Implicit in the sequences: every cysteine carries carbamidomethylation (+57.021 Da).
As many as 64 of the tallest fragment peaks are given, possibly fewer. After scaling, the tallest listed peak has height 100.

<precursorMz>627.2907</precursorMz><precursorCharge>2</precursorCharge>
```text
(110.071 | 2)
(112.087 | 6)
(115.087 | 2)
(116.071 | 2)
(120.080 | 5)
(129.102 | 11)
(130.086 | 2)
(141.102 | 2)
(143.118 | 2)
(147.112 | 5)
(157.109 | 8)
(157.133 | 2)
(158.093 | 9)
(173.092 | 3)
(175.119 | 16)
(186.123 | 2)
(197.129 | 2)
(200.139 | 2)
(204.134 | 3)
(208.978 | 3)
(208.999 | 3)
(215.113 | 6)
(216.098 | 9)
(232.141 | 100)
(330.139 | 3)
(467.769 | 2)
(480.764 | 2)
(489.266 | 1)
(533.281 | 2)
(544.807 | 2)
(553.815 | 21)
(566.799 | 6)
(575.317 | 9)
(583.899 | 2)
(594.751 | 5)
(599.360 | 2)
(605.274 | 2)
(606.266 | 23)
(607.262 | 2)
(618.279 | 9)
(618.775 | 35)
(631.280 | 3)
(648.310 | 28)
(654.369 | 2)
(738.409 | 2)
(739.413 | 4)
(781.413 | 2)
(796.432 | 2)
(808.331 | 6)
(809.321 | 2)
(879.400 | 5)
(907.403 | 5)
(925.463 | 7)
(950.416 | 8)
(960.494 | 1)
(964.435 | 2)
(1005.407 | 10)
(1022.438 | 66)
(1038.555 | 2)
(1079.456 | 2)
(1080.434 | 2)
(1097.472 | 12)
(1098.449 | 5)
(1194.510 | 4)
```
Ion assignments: 175.119: y1 +R; 232.141: y2 +G; 606.266: y5 +CVD; 1097.472: y10; 533.281: b5; 648.310: b6 +D; 808.331: b7 +C; 907.403: b8 +V; 1022.438: b9 +D; 1079.456: b10 +G; 157.109: y1-H2O; 158.093: y1-NH3; 215.113: y2-NH3; 330.139: y3-NH3; 1080.434: y10-NH3; 631.280: b6-NH3; 1005.407: b9-NH3; 618.279: prec-H2O^2; 618.775: prec-NH3^2; 173.092: internal AT; 112.087: immonium R-NH3; 120.080: immonium F
Possible peptides:
#1 RFGATDCVDGR (0.99)
Mods: only the fixed ones; Molecular formula: C50H80N18O18S; Theoretical neutral mass: 1252.5619 Da; Mass error: +4.0 ppm; Explained intensity: 69%

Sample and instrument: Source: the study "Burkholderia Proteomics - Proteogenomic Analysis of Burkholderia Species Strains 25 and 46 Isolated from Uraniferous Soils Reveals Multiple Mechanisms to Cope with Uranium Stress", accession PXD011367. Material from Burkholderia sp. H5.7(2011) was analysed. Sample details: strain: SRS-46; genome: SAMN08567954; material: cells; treatment: untreated (no uranium); dose: 0 µM uranium; time: 1 day; medium: 4 M medium with 0.04% yeast extract. The protease used was trypsin. Acquired on Q Exactive.